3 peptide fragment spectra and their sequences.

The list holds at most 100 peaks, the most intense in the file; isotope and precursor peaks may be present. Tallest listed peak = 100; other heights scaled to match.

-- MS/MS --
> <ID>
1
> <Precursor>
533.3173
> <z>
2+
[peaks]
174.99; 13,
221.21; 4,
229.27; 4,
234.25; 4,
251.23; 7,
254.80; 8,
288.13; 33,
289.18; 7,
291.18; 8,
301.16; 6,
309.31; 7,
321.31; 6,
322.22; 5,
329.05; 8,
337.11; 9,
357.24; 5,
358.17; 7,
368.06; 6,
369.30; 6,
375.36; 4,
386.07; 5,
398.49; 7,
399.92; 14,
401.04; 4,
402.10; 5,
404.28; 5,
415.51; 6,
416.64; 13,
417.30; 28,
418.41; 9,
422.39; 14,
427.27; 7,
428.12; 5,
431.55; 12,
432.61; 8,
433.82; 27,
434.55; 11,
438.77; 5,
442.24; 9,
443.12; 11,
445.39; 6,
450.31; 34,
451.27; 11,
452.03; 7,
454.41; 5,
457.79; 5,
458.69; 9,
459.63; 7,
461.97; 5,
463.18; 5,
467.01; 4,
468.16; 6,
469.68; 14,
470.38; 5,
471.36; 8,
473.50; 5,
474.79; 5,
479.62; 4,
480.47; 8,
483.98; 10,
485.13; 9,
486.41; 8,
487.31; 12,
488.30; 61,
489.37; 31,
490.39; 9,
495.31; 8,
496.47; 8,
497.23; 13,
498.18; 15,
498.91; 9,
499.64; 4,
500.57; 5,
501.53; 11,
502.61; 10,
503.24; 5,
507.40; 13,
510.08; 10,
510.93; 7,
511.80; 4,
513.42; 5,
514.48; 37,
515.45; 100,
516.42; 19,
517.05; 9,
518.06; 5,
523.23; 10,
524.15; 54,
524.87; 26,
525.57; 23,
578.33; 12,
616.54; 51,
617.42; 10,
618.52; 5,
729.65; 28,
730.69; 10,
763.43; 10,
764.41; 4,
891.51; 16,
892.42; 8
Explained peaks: 174.99 y1, 488.30 y5, 616.54 y6, 729.65 y7, 433.82 y8^2, 337.11 b4, 450.31 b5, 578.33 b6, 763.43 b9, 891.51 b10, 357.24 y3-17, 524.15 parent-18^2, 451.27 b5 isotope, 730.69 y7 isotope, 764.41 b9 isotope, 892.42 b10 isotope
Call: AGAHLKGGAKR
Estimated confidence: 99%
Modified residues: none
Calculated monoisotopic mass: 1064.6203 Da
Precursor error: -0.2 ppm
Neutral mass: 1064.620 Da

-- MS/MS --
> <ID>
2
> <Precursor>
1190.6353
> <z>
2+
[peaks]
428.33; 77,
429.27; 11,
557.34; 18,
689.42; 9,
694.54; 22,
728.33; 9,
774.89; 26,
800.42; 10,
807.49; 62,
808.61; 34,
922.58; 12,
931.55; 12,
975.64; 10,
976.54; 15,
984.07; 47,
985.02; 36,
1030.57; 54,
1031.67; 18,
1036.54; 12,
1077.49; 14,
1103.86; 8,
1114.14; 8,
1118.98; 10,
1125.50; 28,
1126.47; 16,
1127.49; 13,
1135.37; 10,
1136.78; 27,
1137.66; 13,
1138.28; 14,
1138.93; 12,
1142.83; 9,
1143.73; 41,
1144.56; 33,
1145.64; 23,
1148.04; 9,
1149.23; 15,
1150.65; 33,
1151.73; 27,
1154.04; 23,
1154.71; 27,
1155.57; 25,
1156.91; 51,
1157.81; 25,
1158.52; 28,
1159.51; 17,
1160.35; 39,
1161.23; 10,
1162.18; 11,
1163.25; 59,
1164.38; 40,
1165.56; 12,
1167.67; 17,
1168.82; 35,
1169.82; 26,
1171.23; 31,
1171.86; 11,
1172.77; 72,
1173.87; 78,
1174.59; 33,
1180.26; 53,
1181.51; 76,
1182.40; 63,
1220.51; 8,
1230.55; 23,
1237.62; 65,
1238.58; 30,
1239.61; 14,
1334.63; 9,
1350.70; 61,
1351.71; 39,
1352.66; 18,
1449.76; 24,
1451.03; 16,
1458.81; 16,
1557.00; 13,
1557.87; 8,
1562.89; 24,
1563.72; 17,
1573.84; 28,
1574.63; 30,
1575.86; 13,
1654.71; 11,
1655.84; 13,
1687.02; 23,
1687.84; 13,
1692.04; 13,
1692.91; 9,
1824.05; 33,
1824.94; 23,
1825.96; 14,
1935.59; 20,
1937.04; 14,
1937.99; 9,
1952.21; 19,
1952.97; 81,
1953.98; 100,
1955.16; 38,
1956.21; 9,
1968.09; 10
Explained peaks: 428.33 y4, 557.34 y5, 694.54 y6, 807.49 y7, 922.58 y8, 1036.54 y9, 1150.65 y10, 1237.62 y11, 1350.70 y12, 1449.76 y13, 1562.89 y14, 1692.04 y15, 984.07 y17^2, 689.42 b6, 931.55 b8, 1030.57 b9, 1143.73 b10, 1458.81 b13, 1573.84 b14, 1687.02 b15, 1824.05 b16, 1952.97 b17, 800.42 b7-18, 1181.51 parent-18^2, 429.27 y4 isotope, 808.61 y7 isotope, 1031.67 b9 isotope, 1144.56 b10 isotope, 1151.73 y10 isotope, 1238.58 y11 isotope, 1351.71 y12 isotope, 1563.72 y14 isotope, 1687.84 b15 isotope, 1692.91 y15 isotope, 1824.94 b16 isotope, 1953.98 b17 isotope
Call: VKADFKELVLSNNDLHEPGVR
Estimated confidence: 99%
Modified residues: none
Calculated monoisotopic mass: 2379.2547 Da
Precursor error: +0.6 ppm
Protein's organism: Mus musculus
Neutral mass: 2379.256 Da

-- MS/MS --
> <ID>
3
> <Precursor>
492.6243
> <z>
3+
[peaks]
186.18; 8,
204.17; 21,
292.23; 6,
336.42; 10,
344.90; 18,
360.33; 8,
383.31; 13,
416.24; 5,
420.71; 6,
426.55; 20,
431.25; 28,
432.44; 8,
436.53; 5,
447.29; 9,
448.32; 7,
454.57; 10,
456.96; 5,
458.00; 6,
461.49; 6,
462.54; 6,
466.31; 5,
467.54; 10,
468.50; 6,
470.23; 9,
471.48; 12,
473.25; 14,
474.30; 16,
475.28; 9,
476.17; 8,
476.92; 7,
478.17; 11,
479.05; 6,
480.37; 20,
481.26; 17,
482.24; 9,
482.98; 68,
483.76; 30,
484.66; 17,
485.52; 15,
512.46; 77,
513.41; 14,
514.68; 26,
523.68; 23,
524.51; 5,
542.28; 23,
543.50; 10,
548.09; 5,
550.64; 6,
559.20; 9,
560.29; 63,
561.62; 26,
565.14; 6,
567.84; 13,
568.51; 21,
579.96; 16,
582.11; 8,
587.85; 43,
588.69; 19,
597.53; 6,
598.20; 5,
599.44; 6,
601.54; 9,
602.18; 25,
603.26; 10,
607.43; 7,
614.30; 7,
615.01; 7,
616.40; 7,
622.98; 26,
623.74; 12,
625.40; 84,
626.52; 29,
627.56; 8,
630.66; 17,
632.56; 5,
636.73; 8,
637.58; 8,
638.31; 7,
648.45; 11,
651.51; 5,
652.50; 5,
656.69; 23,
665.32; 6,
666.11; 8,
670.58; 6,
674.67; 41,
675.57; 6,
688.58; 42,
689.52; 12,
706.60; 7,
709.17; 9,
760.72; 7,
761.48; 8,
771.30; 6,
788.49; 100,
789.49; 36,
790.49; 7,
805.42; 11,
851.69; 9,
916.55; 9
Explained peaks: 204.17 y2, 360.33 y4, 431.25 y5, 560.29 y6, 688.58 y7, 344.90 y7^2, 426.55 y8^2, 482.98 y9^2, 383.31 b3, 512.46 b4, 625.40 b5, 788.49 b6, 916.55 b7, 186.18 y2-18, 607.43 b5-18, 432.44 y5 isotope, 513.41 b4 isotope, 626.52 b5 isotope, 689.52 y7 isotope, 789.49 b6 isotope
Call: RLIELYKEAGVGK
Estimated confidence: 99%
Modified residues: none
Calculated monoisotopic mass: 1474.8508 Da
Precursor error: +0.2 ppm
Protein's organism: Mus musculus
Neutral mass: 1474.851 Da

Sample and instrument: Sampled organism(s): Mus musculus. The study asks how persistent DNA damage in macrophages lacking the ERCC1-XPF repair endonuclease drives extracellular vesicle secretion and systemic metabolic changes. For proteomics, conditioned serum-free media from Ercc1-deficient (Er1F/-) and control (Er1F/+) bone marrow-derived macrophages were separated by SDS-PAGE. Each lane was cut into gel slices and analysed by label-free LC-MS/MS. The protein sample was treated with trypsin for digestion. The mass spectrometer was LTQ Orbitrap. Expect fragment mass errors of up to 0.5 m/z.